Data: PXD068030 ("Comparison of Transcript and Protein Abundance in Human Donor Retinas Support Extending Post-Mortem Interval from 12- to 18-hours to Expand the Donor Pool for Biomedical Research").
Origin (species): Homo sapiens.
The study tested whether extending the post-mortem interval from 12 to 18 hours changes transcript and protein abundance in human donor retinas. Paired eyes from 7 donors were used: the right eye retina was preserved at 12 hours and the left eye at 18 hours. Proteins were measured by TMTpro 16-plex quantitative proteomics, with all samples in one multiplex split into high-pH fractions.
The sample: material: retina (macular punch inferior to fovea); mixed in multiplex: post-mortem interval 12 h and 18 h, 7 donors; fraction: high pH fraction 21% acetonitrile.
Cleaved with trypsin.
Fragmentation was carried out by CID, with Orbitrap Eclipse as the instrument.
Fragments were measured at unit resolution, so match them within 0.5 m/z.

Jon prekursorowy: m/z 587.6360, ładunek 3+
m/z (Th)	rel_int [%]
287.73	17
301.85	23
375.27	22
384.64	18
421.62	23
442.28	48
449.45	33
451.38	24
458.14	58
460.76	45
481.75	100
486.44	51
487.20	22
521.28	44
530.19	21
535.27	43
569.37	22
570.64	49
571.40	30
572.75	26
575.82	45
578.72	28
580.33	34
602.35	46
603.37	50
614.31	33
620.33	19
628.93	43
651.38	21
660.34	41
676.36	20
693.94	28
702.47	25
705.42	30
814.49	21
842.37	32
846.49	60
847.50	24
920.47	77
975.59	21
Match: (tmtpro)-HC(cam)PSEGSVLDSLR
Reliability: 99%
Formula: C67[13C]7H122N20[15N]2O25S | Calculated monoisotopic mass: 1759.8848 Da | Matched intensity: 30% | Cleavages seen: 7 of 12 | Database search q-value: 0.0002 | Source protein: Retinal guanylyl cyclase 1 (GUCY2D, Q02846) | Position in protein: 314-326 | Order not shown by the fragments: P3-S4, G6-S7, L9-D10, S11-R13
Interpreted peaks: 846.49 y8; 603.37 y5; 442.28 b1; 602.35 b2; 660.34 y12²⁺; 693.94 b10²⁺; 702.47 y6; 847.50 y8 iso1; 301.85 b2²⁺; 375.27 y3; 975.59 y9; 651.38 y12-H2O²⁺; 530.19 b7²⁺